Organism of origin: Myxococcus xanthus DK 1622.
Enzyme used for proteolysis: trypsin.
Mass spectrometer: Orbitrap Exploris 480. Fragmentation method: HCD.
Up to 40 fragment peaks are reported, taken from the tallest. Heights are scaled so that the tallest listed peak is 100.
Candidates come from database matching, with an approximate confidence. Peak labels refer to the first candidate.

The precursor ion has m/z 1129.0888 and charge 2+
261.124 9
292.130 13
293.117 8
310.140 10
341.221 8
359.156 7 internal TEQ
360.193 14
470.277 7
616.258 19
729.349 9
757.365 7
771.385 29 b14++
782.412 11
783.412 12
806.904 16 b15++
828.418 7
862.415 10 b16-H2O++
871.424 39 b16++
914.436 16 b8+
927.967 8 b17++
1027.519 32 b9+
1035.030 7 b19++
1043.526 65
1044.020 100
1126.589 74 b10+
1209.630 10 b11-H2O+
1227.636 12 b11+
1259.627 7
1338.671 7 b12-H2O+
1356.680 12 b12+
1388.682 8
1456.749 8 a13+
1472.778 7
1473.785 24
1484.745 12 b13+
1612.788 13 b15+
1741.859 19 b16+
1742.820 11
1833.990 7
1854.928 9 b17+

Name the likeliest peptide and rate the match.
SAQFEHTLLVTEQGAEILTVA
Match confidence: 99%
Other contenders: none